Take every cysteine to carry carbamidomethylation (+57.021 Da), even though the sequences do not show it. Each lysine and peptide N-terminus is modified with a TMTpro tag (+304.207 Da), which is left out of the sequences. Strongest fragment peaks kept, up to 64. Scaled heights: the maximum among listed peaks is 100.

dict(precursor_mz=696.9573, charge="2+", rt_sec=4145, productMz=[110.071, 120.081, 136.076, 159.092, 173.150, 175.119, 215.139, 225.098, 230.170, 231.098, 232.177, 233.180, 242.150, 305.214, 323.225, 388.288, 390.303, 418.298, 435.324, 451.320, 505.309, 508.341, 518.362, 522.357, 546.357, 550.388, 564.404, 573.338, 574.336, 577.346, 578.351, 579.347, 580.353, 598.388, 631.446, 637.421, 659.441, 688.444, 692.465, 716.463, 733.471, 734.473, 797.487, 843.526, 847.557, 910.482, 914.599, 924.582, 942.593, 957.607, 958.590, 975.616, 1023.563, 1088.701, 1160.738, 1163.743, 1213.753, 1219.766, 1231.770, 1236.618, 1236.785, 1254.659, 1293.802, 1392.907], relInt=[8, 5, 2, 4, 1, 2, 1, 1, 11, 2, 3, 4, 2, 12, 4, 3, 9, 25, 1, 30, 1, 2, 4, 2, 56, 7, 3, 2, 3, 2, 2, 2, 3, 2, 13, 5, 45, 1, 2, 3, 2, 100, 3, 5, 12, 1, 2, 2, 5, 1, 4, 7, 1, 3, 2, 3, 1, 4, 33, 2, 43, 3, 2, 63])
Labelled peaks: 451.320 y1 +K, 550.388 y2 +V, 637.421 y3 +S, 734.473 y4 +P, 847.557 y5 +I, 975.616 y6 +Q, 418.298 b1 +L, 546.357 b2 +Q, 659.441 b3 +I, 843.526 b5 +PS, 942.593 b6 +V, 716.463 y4-H2O, 957.607 y6-H2O, 958.590 y6-NH3, 924.582 b6-H2O, 390.303 a1, 518.362 a2, 631.446 a3, 914.599 a6, 688.444 prec-NH3^2, 1392.907 prec, 242.150 internal QI, 305.214 intact tag
Best hit: LQIPSVK, 99%
Modified residues: only the fixed ones; Formula: C52[13C]14H115N11[15N]4O16; Mass error: +0.2 ppm; Matched intensity: 70%; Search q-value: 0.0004

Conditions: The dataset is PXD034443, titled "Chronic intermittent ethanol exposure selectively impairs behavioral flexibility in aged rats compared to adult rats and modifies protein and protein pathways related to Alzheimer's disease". This sample is of Rattus norvegicus origin. Sample conditions: material: hippocampus; time: young adult (8 weeks old at start); tmt mix: ethanol gavage and water gavage rats; fraction: 19. The peptides result from digestion with trypsin. MS/MS acquired on Q Exactive HF.